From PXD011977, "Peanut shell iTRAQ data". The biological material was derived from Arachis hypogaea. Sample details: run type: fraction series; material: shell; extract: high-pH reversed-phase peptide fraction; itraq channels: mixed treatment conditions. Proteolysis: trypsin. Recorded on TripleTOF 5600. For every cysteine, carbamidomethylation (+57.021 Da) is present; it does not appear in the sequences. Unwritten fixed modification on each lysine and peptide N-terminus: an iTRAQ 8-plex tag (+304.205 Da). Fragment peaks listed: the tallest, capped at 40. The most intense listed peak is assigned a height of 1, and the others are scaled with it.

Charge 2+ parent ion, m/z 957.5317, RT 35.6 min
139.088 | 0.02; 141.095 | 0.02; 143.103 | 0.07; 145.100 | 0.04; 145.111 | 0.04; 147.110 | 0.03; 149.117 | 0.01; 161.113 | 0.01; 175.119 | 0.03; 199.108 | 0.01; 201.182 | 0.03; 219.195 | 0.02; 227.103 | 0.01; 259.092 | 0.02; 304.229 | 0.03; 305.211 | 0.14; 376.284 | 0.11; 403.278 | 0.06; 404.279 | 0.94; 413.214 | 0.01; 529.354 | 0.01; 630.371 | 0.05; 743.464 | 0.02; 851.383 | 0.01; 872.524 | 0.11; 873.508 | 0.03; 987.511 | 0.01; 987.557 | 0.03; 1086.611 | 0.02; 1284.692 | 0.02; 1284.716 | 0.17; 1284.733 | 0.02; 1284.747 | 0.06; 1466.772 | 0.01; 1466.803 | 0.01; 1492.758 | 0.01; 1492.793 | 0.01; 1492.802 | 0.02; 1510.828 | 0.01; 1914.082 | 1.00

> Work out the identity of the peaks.
- y(1), 175.119
- internal PT, 199.108
- internal PE, 227.103
- tag ion, 305.211
- a(1), 376.284
- b(1), 404.279
- y(4), 529.354
- b(3), 630.371
- y(6), 743.464
- y(7), 872.524
- y(8), 987.557
- y(9), 1086.611
- y(11), 1284.716
- y(13)-18, 1492.802
- y(13), 1510.828
- precursor, 1914.082

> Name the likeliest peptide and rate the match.
1) VPEPTVDETIQILR - 0.99

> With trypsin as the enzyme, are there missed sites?
No site was missed.

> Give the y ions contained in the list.
y1, y4, y6, y7, y8, y9, y11 and y13.

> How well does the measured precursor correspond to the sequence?
With a calculated m/z of 957.5461, the error comes to -15.0 ppm.

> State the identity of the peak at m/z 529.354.
Peak m/z 529.354 -> y(4): the last 4 residues (QILR), charge 1+.